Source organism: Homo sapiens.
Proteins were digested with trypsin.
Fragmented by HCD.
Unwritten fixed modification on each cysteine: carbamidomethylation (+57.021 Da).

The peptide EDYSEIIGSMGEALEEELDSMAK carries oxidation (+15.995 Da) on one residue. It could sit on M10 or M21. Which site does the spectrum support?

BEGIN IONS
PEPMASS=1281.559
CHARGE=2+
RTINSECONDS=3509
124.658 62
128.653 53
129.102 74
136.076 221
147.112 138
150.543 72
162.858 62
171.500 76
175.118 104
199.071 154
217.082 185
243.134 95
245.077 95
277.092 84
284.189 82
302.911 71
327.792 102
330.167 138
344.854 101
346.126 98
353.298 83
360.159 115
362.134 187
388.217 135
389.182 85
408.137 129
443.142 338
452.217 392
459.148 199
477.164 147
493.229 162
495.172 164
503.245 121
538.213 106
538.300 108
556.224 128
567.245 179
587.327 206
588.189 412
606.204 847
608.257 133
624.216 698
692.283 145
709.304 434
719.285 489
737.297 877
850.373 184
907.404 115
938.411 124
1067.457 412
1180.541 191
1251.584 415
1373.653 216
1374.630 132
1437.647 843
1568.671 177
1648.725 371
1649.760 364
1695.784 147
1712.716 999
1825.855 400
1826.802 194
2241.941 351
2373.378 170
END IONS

M21 fits y9 at 1067.457, y11 at 1251.584 and y13 at 1437.647; the alternative, M10, fails to. The modification is assigned to M21: EDYSEIIGSMGEALEEELDSM[Oxidation]AK.

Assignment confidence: 99%
Identified fragments:
129.102 → y1-H2O
136.076 → immonium Y
147.112 → y1
217.082 → a2
243.134 → internal EI
245.077 → b2
330.167 → internal SEI
388.217 → y4-CH4SO
389.182 → internal IGSM
408.137 → b3
452.217 → y4
477.164 → b4-H2O
493.229 → internal YSEI
495.172 → b4
503.245 → y5-CH4SO
567.245 → y5
606.204 → b5-H2O
624.216 → b5
709.304 → a6
719.285 → b6-H2O
737.297 → b6
850.373 → b7
907.404 → b8
938.411 → y8
1067.457 → y9
1180.541 → y10
1251.584 → y11
1437.647 → y13
1568.671 → y14
1648.725 → y16-CH4SO
1712.716 → y16